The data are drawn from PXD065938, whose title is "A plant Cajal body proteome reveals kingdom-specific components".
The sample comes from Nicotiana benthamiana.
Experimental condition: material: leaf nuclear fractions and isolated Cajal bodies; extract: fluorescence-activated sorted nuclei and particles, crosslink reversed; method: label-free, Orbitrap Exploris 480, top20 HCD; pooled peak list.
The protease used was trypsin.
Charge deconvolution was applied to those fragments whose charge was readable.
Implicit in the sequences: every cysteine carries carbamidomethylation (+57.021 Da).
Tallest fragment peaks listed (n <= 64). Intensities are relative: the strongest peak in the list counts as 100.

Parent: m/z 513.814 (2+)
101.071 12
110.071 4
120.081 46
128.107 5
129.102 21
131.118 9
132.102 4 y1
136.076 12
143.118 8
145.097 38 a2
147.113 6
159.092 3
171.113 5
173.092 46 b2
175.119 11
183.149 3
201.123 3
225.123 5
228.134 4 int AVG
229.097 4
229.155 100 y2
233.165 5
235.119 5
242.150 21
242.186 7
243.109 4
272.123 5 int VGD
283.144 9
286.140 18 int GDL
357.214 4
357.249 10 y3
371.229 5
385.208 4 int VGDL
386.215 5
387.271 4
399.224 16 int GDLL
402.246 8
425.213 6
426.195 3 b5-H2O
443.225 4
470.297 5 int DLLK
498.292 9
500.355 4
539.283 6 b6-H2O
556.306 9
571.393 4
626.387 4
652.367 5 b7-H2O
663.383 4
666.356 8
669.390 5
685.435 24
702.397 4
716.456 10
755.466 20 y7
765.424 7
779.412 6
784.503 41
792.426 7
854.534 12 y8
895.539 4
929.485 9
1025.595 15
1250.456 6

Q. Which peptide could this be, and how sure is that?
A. TAVGDLLKPL, 0.99

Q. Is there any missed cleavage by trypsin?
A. Zero missed sites.

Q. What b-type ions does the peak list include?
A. b2.